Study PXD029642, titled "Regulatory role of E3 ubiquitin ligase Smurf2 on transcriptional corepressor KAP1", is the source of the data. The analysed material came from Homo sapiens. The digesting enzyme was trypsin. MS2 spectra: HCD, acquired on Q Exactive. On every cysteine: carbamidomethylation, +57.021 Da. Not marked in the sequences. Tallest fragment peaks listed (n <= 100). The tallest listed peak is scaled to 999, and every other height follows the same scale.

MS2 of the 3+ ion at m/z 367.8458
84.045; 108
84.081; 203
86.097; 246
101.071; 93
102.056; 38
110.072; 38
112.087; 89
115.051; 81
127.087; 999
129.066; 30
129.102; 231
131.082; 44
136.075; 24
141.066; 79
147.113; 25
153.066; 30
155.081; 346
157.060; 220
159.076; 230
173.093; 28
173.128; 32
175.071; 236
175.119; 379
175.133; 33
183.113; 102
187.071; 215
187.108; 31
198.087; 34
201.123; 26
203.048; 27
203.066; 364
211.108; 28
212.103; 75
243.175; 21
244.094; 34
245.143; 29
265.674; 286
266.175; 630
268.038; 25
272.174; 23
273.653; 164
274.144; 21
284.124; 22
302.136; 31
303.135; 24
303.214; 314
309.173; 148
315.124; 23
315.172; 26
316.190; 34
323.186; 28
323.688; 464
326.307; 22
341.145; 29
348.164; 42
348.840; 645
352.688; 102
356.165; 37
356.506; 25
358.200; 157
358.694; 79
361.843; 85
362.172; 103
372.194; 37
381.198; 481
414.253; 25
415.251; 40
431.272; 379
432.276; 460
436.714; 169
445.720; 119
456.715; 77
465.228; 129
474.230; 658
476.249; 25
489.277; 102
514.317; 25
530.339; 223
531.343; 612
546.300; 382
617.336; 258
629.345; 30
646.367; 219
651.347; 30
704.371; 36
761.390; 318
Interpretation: GPGEGSAGGEKR (0.99)
Modifications: none
Theoretical neutral mass: 1100.5210 Da
Share of listed intensity explained: 56%
Backbone bonds with an ion: 10 of 11
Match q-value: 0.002
Protein: Transcription intermediary factor 1-beta (TRIM28, Q13263)
Location: 21-32
Observed mass: 1100.516 Da
Cleavage: one end was not made by the enzyme
Fragment assignments: y1+ (175.119), y2+ (303.214), y4+ (489.277), y4++ (245.143), y5+ (546.300), y5++ (273.653), y6+ (617.336), y6++ (309.173), y7+ (704.371), y7++ (352.688), y8+ (761.390), y8++ (381.198), y9++ (445.720), y10++ (474.230), y11+++ (348.840), b2+ (155.081), b3+ (212.103), b4+ (341.145), y8-H2O++ (372.194), y9-H2O++ (436.714), y10-H2O++ (465.228), a2+ (127.087), parent-H2O+++ (361.843), parent-NH3+++ (362.172), int. AG-CO (101.071), int. GG (115.051), int. AG (129.066), int. SA-CO (131.082), int. SA-H2O (141.066), int. SA (159.076), int. GE (187.071), int. GEG (244.094), int. PGE (284.124), E-H2O immonium (84.045), K-NH3 immonium (84.081), E immonium (102.056), R-NH3 immonium (112.087)